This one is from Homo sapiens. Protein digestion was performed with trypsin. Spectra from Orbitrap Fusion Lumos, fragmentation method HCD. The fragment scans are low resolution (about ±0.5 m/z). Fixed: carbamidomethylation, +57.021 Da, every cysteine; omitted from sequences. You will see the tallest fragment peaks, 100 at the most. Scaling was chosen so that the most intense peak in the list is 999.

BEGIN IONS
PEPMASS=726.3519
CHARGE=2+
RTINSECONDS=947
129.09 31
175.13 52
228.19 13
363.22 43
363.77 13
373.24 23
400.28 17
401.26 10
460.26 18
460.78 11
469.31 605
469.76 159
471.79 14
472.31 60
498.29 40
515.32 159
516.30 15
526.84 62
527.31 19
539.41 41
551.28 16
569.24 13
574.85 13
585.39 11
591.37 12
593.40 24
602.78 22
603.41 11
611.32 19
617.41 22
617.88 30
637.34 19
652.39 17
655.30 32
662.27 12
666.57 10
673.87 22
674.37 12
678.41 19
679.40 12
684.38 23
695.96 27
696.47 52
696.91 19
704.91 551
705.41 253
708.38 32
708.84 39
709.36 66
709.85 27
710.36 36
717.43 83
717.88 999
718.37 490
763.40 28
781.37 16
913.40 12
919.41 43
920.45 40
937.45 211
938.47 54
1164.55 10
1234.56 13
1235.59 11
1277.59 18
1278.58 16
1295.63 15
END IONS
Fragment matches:
* 175.13 = y1
* 539.41 = y4
* 363.22 = y6^2+
* 937.45 = y8
* 469.31 = y8^2+
* 526.84 = y9^2+
* 655.30 = y11^2+
* 515.32 = b4
* 708.38 = y6-NH3
* 919.41 = y8-H2O
* 498.29 = b4-NH3
* 709.36 = b6-H2O
* 717.43 = p-H2O^2+
* 516.30 = b4 isotope
* 938.47 = y8 isotope
Match: [Carbamyl]-VKEDPDGEHARR (85%) / something unlisted (15%)
PTMs: carbamylation on the N-terminus
Elemental formula: C58H94N22O22
Precursor error: -1.4 ppm
Cleavages seen: 6 of 11
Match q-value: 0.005
Taxon: Homo sapiens